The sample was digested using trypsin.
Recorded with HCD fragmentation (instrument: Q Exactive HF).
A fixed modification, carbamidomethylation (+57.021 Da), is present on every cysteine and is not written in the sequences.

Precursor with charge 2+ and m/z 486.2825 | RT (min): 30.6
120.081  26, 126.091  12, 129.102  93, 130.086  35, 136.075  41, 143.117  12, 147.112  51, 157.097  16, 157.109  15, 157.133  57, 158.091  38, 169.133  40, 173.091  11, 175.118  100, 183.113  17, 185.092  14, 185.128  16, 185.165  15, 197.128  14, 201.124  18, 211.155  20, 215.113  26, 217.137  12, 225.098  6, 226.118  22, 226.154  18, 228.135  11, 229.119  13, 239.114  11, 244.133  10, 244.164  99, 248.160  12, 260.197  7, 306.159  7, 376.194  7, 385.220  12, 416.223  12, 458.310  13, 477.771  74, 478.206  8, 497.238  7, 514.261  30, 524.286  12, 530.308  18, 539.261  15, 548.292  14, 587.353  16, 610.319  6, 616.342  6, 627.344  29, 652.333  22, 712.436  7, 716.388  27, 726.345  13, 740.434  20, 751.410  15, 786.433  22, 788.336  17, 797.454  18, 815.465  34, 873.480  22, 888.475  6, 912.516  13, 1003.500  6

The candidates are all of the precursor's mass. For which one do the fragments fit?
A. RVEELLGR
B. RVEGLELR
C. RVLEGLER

The answer is RVEELLGR, option A. How many b and y ions does each candidate match? 10 for A, 6 for B and 4 for C.

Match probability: 0.99
Peak annotations:
ion	m/z
y_1 +R	175.118
y_4 +LLG	458.310
y_5 +E	587.353
y_6 +E	716.388
y_7 +V	815.465
b_3 +RVE	385.220
b_4 +E	514.261
b_5 +L	627.344
b_6 +L	740.434
b_7 +G	797.454
y_1-H2O	157.109
y_1-NH3	158.091
y_2-NH3	215.113
b_4-NH3	497.238
b_5-NH3	610.319
a_6	712.436
p-NH3++	477.771